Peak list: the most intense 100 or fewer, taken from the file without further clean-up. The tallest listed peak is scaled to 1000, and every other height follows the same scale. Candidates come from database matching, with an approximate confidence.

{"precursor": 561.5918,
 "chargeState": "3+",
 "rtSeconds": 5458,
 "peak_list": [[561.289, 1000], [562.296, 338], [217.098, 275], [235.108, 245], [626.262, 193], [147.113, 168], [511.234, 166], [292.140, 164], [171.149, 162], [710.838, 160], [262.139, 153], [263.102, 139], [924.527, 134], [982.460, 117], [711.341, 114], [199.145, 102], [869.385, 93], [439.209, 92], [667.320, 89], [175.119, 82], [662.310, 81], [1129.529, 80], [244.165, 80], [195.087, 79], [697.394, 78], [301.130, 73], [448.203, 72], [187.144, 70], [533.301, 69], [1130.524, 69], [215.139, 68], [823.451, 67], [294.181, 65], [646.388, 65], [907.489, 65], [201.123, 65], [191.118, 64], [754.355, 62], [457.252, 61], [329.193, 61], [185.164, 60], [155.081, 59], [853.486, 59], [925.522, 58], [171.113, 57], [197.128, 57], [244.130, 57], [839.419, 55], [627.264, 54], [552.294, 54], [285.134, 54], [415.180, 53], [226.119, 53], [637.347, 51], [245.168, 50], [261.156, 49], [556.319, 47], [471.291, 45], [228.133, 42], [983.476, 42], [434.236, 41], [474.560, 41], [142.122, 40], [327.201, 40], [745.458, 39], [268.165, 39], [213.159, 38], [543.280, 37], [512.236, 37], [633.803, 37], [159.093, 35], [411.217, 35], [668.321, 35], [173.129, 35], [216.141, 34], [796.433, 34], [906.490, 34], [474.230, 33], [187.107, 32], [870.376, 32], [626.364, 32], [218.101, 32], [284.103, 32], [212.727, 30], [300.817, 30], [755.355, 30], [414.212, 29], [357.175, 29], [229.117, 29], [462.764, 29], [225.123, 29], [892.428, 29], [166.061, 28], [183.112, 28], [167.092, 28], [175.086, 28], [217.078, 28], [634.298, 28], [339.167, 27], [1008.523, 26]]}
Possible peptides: {"FDPGHFLDKN[+0.9840]GC[+57.0215]FK": "confident"}
Modifications: deamidation on N10 and carbamidomethylation on C12
Formula: C77H107N19O22S
Cleavages seen: 11 of 13
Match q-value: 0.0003
Measured neutral mass: 1681.754 Da
Residues whose order the peaks leave open: F1-D2, G11-C12
Marked peaks: 147.113 -> y1, 294.181 -> y2, 511.234 -> y4, 626.262 -> y5, 754.355 -> y6, 869.385 -> y7, 982.460 -> y8, 1129.529 -> y9, 633.803 -> y10^2, 662.310 -> y11^2, 710.838 -> y12^2, 474.230 -> y12^3, 263.102 -> b2, 235.108 -> a2, 292.140 -> int PGH, 439.209 -> int PGHF, 552.294 -> int PGHFL, 667.320 -> int PGHFLD, 474.560 -> y12^3 M+1, 512.236 -> y4 M+1, 627.264 -> y5 M+1, 668.321 -> int PGHFLD M+1, 711.341 -> y12^2 M+1, 755.355 -> y6 M+1, 1130.524 -> y9 M+1

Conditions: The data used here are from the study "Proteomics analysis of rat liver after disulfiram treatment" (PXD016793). Sample origin: Rattus norvegicus. Sample details: strain: Sprague-Dawley; material: liver; treatment: disulfiram; dose: 100 mg/kg body weight; medium: standard diet; time: 12 weeks. Digested with trypsin. MS2 spectra: HCD, acquired on Q Exactive.